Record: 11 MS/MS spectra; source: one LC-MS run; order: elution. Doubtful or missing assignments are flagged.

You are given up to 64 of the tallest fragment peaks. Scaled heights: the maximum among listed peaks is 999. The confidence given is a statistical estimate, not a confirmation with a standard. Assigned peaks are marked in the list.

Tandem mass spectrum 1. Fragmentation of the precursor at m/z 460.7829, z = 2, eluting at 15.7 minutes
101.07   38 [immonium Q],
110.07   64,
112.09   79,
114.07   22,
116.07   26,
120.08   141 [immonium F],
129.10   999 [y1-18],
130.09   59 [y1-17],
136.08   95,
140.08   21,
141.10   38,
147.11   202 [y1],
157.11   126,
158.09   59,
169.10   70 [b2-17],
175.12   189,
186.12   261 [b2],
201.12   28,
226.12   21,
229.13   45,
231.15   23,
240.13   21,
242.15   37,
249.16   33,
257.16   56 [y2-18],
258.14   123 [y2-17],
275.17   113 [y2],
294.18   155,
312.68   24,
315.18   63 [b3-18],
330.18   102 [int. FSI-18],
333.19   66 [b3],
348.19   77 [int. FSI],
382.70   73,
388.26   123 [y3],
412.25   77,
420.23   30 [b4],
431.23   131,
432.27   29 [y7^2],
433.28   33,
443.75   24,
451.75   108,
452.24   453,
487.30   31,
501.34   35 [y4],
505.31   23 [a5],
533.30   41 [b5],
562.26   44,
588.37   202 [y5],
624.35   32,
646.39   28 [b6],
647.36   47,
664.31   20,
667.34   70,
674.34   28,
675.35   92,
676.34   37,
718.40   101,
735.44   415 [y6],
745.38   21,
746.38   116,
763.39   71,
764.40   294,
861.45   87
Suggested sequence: GKFSIIQK, confident
Intensity explained: 52%
Neutral mass: 919.551 Da

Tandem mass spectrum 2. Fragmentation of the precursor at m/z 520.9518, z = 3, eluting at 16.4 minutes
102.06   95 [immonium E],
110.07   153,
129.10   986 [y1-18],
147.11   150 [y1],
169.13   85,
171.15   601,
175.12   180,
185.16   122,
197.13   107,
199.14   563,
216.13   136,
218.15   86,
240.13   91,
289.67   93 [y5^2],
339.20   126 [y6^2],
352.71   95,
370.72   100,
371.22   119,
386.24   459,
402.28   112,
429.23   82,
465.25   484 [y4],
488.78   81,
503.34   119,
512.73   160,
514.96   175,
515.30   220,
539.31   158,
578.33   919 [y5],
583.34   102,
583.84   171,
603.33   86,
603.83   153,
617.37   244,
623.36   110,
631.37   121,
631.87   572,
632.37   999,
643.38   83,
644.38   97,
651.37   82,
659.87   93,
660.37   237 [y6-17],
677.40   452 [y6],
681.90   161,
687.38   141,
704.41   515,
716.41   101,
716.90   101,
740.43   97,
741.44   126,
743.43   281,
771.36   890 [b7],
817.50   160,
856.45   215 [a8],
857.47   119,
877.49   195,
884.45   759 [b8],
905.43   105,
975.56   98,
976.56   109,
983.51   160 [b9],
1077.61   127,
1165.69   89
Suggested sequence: LREEEGGLVLCSKK, probable
Intensity explained: 37%
Neutral mass: 1559.834 Da

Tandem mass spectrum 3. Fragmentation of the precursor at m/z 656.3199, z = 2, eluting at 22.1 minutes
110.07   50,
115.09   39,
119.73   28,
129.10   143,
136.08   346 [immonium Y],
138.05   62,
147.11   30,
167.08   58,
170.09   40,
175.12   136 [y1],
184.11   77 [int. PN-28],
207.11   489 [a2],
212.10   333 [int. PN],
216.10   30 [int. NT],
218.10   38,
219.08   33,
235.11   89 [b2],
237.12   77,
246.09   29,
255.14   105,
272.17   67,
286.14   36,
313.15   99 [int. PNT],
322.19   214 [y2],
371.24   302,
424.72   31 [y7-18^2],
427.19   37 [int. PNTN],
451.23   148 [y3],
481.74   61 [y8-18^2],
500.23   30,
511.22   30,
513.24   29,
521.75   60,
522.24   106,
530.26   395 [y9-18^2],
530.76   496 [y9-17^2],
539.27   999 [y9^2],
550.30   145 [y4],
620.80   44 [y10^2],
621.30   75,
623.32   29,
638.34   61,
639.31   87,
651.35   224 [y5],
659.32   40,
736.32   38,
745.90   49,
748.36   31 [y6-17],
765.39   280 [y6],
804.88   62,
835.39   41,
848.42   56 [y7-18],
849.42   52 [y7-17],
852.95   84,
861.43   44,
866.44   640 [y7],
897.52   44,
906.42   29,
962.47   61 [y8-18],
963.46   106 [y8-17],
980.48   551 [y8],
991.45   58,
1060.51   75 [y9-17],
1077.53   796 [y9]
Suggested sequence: AYPNTNTVEFR, confident
Intensity explained: 77%
Neutral mass: 1310.625 Da
Another precursor seems to contribute: NMLGAYGPEKAVDGNTSSR [z=3] - 246.09 = b2 | 621.30 = y6 | 736.32 = y7 | 835.39 = y8 | 906.42 = y9

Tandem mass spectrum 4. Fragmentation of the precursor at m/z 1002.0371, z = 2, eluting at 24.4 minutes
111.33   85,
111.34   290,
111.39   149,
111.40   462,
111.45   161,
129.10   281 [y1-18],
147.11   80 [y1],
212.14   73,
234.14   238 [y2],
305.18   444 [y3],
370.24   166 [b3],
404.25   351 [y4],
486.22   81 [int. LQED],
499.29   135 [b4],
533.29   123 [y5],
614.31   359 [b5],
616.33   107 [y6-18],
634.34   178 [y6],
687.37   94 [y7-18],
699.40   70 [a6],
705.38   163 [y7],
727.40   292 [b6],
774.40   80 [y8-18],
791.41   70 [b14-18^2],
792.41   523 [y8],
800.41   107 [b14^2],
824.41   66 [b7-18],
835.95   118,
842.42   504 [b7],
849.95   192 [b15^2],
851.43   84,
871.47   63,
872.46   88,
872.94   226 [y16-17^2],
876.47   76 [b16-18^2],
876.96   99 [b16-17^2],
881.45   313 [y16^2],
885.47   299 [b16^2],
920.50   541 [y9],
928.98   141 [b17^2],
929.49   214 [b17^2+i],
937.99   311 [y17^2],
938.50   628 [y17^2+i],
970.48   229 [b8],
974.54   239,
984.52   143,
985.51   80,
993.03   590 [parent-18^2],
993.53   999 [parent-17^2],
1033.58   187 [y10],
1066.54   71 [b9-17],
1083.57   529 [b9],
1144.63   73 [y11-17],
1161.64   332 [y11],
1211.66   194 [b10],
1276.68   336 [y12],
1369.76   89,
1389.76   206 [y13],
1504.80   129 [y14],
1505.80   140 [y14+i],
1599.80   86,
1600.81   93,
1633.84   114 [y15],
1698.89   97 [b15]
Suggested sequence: KLQEDIDQIKSATEVASK, confident
Intensity explained: 84%
Neutral mass: 2002.060 Da

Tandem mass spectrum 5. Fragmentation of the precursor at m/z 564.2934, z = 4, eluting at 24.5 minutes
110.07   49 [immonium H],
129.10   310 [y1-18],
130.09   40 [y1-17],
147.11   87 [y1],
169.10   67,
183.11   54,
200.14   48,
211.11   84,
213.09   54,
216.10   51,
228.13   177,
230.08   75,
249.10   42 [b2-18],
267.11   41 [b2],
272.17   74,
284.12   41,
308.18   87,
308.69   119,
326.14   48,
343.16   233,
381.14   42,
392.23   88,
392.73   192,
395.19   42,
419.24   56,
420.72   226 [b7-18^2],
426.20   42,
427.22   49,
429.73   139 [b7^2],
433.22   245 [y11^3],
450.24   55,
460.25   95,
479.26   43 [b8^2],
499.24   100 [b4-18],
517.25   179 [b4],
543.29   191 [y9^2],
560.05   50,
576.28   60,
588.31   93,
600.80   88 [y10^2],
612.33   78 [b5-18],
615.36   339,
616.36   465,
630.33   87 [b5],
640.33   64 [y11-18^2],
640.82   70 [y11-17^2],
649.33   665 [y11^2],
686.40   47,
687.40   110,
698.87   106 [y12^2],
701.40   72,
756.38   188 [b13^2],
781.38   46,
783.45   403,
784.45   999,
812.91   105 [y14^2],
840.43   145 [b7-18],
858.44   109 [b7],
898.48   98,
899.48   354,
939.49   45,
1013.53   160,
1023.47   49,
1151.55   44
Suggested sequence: EHIHILDVPDGERAFYSKK, possible / EHIHLLDVPDGERAFYSKK, possible
I/L variants: identical fragment masses.
Neutral mass: 2253.144 Da
Another precursor seems to contribute: INDPAPVFPR [z=2] - 228.13 = b2 | 272.17 = y2 | 343.16 = b3 | 419.24 = y3 | 615.36 = y5 | 783.45 = y7 | 898.48 = y8

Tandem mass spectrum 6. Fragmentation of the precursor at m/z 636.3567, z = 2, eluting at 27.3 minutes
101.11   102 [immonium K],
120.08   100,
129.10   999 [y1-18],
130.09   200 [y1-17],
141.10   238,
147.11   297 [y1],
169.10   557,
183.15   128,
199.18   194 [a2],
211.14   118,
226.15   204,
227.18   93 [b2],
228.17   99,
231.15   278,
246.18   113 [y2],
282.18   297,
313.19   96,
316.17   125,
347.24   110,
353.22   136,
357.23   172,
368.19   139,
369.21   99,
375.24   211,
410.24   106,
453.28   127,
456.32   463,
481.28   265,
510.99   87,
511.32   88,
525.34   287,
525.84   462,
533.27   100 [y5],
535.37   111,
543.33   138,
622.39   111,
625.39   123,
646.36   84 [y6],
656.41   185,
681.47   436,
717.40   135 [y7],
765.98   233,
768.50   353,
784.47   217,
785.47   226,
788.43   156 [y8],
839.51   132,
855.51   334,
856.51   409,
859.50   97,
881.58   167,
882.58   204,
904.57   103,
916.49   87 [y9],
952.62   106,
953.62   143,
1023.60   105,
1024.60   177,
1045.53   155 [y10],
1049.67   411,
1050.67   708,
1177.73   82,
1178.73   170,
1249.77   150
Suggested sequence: LLEQAALSCPVK, probable
Intensity explained: 20%
Neutral mass: 1270.699 Da
Another precursor seems to contribute: KVFPAIAGAPALSPKPLVK [z=3] - 228.17 = b2 | 375.24 = b3 | 456.32 = y4 | 543.33 = b5 | 656.41 = b6 | 681.47 = y6 | 768.50 = y7 | 784.47 = b8 | 855.51 = b9 | 881.58 = y8 | 952.62 = y9 | 1023.60 = b11 | 1049.67 = y10 | 1177.73 = y12

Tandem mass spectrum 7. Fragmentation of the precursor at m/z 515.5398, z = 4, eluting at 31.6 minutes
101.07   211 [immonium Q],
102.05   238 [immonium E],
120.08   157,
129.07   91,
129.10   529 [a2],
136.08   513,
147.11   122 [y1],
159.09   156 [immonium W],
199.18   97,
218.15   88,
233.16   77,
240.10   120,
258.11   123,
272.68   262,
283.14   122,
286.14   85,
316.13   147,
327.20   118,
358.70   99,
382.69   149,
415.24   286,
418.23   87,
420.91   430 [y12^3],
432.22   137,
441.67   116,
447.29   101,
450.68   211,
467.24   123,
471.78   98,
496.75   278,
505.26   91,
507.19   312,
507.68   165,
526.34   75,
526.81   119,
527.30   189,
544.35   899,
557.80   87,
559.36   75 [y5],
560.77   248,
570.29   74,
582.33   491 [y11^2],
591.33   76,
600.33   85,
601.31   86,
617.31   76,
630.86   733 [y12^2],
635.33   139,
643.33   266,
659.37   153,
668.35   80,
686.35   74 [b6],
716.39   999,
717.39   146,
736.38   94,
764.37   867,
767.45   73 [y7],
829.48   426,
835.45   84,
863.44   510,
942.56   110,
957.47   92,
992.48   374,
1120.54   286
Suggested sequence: GVWEITLPPDALAHGQKVK, probable
Intensity explained: 22%
Neutral mass: 2058.130 Da
Another precursor seems to contribute: YFRPAEVEQLLGDPTKAK [z=4] - 218.15 = y2 | 447.29 = y4 | 467.24 = b3 | 544.35 = y5 | 635.33 = b5 | 659.37 = y6 | 716.39 = y7 | 764.37 = b6 | 829.48 = y8 | 863.44 = b7 | 942.56 = y9 | 992.48 = b8 | 1120.54 = b9

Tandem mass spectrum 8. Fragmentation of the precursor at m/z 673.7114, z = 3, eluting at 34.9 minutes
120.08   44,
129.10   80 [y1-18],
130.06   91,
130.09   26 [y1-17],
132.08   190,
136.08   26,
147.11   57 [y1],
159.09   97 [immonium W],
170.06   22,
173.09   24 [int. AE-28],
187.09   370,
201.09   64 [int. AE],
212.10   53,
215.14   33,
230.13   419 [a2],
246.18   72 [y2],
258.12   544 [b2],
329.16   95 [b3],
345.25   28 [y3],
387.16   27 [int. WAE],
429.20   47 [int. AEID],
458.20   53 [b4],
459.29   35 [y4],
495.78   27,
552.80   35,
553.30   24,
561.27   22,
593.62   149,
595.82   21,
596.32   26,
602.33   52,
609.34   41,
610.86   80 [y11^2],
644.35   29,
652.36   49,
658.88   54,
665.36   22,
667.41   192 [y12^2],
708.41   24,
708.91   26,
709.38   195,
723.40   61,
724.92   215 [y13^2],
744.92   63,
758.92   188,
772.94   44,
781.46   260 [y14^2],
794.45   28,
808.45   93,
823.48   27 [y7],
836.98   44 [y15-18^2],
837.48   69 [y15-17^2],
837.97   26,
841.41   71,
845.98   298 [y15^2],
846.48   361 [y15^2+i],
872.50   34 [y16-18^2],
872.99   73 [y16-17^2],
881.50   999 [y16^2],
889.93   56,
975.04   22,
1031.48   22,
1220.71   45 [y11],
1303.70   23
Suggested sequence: AWAEIDLGAIRHNLNVVK, confident
Intensity explained: 65%
Neutral mass: 2018.112 Da

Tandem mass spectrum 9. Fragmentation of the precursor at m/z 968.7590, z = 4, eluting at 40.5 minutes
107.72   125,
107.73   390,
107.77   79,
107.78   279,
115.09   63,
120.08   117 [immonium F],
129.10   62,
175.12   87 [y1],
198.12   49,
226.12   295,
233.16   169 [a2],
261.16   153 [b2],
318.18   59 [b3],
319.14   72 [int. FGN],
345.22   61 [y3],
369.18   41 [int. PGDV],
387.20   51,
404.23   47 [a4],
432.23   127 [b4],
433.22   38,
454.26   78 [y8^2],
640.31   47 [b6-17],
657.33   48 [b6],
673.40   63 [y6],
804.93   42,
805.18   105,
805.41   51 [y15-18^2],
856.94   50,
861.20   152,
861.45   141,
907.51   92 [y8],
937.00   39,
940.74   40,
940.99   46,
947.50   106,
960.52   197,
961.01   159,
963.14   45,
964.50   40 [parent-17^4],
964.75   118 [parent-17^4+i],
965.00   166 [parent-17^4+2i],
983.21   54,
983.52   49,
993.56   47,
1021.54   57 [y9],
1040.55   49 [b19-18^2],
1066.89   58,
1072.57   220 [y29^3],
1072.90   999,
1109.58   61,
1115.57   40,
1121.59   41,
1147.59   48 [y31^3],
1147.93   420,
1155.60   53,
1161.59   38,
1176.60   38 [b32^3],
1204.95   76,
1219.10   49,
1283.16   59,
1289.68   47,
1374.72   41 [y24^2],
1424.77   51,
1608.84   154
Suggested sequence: IFGNPQPGDVVALKDFKDRFLGSAMFNPHSQIVAR, probable
Intensity explained: 30%
Neutral mass: 3871.007 Da

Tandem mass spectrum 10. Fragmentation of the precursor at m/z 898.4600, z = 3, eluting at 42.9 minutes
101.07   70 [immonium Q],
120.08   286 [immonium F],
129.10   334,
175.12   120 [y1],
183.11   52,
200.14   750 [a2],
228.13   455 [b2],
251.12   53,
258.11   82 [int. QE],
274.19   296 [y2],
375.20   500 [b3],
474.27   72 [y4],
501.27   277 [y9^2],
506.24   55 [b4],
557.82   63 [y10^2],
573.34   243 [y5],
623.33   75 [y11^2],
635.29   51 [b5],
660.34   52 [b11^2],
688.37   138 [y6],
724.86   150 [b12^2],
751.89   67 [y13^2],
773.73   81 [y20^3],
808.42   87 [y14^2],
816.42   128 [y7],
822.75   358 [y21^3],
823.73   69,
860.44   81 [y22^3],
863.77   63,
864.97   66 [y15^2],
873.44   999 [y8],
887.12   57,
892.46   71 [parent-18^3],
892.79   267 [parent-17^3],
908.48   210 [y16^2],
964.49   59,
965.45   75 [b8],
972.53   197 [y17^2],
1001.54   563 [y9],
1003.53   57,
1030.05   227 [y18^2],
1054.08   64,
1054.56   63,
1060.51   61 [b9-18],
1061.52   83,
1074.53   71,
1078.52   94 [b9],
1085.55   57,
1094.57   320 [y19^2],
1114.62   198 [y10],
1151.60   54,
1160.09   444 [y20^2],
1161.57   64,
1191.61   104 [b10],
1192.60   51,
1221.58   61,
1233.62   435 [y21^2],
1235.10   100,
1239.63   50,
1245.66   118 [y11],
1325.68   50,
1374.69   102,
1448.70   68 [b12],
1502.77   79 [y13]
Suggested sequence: NLFMEDKSIIQEMIKGQDVAEVR, confident
Intensity explained: 85%
Neutral mass: 2692.358 Da

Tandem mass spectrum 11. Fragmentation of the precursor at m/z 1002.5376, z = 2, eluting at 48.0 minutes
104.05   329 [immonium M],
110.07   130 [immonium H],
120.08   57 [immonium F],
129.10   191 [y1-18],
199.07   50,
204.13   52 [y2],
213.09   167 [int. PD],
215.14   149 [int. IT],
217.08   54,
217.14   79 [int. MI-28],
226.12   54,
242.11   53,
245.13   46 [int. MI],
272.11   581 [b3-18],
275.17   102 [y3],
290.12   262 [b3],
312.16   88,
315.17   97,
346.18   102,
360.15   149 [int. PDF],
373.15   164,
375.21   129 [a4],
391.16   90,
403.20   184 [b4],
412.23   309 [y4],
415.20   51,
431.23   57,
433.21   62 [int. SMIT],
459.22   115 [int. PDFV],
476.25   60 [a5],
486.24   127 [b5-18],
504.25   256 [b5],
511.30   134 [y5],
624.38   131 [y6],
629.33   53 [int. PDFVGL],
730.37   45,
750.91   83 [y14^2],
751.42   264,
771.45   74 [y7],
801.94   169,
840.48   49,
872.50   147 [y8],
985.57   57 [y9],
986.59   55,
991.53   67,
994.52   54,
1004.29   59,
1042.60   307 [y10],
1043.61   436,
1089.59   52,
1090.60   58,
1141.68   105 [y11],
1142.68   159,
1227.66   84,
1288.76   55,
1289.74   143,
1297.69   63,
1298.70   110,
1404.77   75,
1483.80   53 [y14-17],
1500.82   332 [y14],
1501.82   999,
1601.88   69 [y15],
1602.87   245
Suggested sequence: ASMITPDFVGLTFLVHAGK, confident
Intensity explained: 55%
Neutral mass: 2003.061 Da

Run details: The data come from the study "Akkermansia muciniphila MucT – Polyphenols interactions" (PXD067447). The sample derives from Akkermansia muciniphila ATCC BAA-835. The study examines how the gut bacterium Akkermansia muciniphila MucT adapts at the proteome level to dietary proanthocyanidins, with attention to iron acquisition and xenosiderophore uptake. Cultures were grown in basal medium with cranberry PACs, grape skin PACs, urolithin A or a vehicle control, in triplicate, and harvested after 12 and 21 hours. The sample: strain: MucT (ATCC BAA-835); material: cells; medium: basal medium; treatment: vehicle control; time: 21 h. The proteins were cleaved with trypsin. Tandem mass spectra were obtained on Orbitrap Exploris 480 by means of HCD fragmentation.